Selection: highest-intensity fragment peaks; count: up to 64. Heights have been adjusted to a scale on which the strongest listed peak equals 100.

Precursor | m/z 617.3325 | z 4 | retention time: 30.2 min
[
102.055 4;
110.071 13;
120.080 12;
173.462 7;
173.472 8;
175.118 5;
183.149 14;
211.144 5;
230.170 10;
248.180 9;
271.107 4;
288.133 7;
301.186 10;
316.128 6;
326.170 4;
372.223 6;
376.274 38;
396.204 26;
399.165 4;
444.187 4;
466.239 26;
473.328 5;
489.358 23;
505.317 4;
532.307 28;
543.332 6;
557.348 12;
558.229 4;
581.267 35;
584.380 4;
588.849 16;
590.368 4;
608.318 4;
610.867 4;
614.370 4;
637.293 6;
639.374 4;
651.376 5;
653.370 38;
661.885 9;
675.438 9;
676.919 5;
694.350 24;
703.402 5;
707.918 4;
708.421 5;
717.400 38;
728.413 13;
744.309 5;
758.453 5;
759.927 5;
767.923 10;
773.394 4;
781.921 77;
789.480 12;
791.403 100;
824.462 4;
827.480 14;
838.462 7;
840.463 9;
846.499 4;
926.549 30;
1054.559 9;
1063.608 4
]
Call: [TMT6plex]-VVDANVVHLEQEIPLN[Deamidated]GSFR (prob. 99%)
Elemental formula: C107[13C]4H177N28[15N]O34
Theoretical neutral mass: 2465.3117 Da
Protein match: Phenol 2-monooxygenase-like protein (CTHT_0016100, G0S261)
Residues: 475-494
Neutral mass: 2465.301 Da
Residues the ladder does not order: V1-D3, G17-F19
Fragment annotation: {"102.055": "Imm-E", "110.071": "Imm-H", "120.080": "Imm-F", "175.118": "y1", "183.149": "int(IP-CO)", "211.144": "int(IP)", "230.170": "intact tag", "326.170": "int(PLN[Deamidated])", "396.204": "y7^2", "466.239": "y4", "532.307": "b8^2", "543.332": "b3", "581.267": "y5", "588.849": "b9^2", "614.370": "b4", "653.370": "b10^2", "694.350": "y6", "717.400": "b11^2", "728.413": "b5", "773.394": "y7-H2O", "781.921": "b12^2", "791.403": "y7", "827.480": "b6", "838.462": "b13^2", "926.549": "b7", "1063.608": "b8"}

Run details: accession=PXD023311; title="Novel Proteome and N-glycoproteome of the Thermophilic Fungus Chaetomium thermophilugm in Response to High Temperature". Organism: Thermochaetoides thermophila. The sample: strain: CGMCC 3.17990; material: mycelium; medium: CCM medium; time: 3 days growth; temperature: 30, 50 and 55 °C mixed in one TMT set; fraction: 13. For digestion, trypsin was used. Instrument = Q Exactive Plus; fragmentation = HCD.